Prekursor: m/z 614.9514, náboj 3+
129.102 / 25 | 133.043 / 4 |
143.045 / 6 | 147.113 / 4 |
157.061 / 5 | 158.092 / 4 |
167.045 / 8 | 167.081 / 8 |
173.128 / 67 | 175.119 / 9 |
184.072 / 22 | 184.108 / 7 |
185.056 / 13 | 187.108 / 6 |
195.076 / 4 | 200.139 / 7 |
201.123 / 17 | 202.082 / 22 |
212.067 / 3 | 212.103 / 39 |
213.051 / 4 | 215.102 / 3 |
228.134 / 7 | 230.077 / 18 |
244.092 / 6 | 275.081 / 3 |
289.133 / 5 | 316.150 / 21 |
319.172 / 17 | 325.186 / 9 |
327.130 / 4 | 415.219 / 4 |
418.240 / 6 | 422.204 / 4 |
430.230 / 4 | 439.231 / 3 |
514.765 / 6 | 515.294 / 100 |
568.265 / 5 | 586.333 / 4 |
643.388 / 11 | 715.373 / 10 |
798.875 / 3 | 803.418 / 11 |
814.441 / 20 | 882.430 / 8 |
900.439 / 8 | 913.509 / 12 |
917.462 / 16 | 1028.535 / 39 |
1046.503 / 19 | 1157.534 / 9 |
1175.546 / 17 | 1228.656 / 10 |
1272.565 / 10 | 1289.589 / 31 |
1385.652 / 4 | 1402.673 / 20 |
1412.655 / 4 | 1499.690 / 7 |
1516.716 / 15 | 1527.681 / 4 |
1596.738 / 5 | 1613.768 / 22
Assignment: NDPNLNEENC[Carbamidomethyl]KPVGSR
Reliability: 99%
Other possibilities: none close
Modifications: carbamidomethylation on C10
Chemical formula: C73H119N25O29S
Explained intensity: 59%
Bonds covered: 13 of 15
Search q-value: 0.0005
Observed mass: 1841.832 Da
Order not shown by the fragments: N1-D2, G14-S15
Peak assignments:
129.102 / 25 n/a | 133.043 / 4 imm C(cam) |
143.045 / 6 n/a | 147.113 / 4 n/a |
157.061 / 5 n/a | 158.092 / 4 y1-NH3 |
167.045 / 8 n/a | 167.081 / 8 n/a |
173.128 / 67 n/a | 175.119 / 9 y1 |
184.072 / 22 n/a | 184.108 / 7 internal PN-CO |
185.056 / 13 n/a | 187.108 / 6 n/a |
195.076 / 4 n/a | 200.139 / 7 internal NL-CO |
201.123 / 17 n/a | 202.082 / 22 a2 |
212.067 / 3 b2-H2O | 212.103 / 39 internal PN |
213.051 / 4 b2-NH3 | 215.102 / 3 n/a |
228.134 / 7 internal NL | 230.077 / 18 b2 |
244.092 / 6 internal NE | 275.081 / 3 internal NC[Carbamidomethyl] |
289.133 / 5 internal C[Carbamidomethyl]K | 316.150 / 21 n/a |
319.172 / 17 y3 | 325.186 / 9 internal PNL |
327.130 / 4 b3 | 415.219 / 4 n/a |
418.240 / 6 y4 | 422.204 / 4 n/a |
430.230 / 4 n/a | 439.231 / 3 internal PNLN |
514.765 / 6 n/a | 515.294 / 100 y5 |
568.265 / 5 n/a | 586.333 / 4 n/a |
643.388 / 11 y6 | 715.373 / 10 n/a |
798.875 / 3 y14-NH3++ | 803.418 / 11 y7 |
814.441 / 20 n/a | 882.430 / 8 n/a |
900.439 / 8 y8-NH3 | 913.509 / 12 n/a |
917.462 / 16 y8 | 1028.535 / 39 n/a |
1046.503 / 19 y9 | 1157.534 / 9 y10-H2O |
1175.546 / 17 y10 | 1228.656 / 10 n/a |
1272.565 / 10 y11-NH3 | 1289.589 / 31 y11 |
1385.652 / 4 y12-NH3 | 1402.673 / 20 y12 |
1412.655 / 4 n/a | 1499.690 / 7 y13-NH3 |
1516.716 / 15 y13 | 1527.681 / 4 n/a |
1596.738 / 5 y14-NH3 | 1613.768 / 22 y14

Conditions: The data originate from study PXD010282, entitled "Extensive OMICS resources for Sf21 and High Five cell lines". The study covers Spodoptera frugiperda and Trichoplusia ni. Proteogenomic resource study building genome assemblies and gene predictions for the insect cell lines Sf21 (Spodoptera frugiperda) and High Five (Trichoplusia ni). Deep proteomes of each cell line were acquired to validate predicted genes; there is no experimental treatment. Conditions of this sample: strain: Sf21; material: cells; extract: tryptic peptides, high pH reversed-phase prefractionated; method: MaxQuant Andromeda peak list, HCD FTMS. Protease used: trypsin. The peak lists were processed by MaxQuant, which moves fragments of known charge to their 1+ m/z.